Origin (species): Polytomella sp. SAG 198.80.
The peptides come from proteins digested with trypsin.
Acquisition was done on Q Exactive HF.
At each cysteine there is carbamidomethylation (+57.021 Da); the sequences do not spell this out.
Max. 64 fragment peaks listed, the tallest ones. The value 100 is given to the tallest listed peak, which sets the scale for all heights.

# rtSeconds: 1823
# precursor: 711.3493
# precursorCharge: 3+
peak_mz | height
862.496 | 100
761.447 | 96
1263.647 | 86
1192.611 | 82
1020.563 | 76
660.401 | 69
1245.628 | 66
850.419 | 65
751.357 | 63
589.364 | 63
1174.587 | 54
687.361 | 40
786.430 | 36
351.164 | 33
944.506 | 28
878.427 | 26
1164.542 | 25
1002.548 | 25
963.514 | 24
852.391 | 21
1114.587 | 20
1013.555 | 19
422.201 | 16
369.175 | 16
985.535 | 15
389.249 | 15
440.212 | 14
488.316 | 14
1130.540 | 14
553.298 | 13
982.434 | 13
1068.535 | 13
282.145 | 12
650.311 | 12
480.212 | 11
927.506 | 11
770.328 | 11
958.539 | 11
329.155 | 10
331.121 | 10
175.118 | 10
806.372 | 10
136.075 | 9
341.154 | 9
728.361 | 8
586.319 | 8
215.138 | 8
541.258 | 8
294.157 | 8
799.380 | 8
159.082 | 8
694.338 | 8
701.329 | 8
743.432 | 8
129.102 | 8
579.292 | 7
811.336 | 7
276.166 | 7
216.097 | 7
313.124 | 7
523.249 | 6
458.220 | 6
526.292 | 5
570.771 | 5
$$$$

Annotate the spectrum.
175.118 [y1], 276.166 [y2], 389.249 [y3], 488.316 [y4], 589.364 [y5], 660.401 [y6], 761.447 [y7], 862.496 [y8], 1020.563 [y10], 1192.611 [y12], 1263.647 [y13], 282.145 [b3], 369.175 [b4], 440.212 [b5], 541.258 [b6], 770.328 [b8], 743.432 [y7-H2O], 1002.548 [y10-H2O], 1245.628 [y13-H2O], 351.164 [b4-H2O], 422.201 [b5-H2O], 523.249 [b6-H2O], 215.138 [internal-LT], 216.097 [internal-TN], 331.121 [internal-TND]

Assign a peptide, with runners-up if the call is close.
(-17.03)-QVASATNDVAGDGTTTATVLTR, 0.99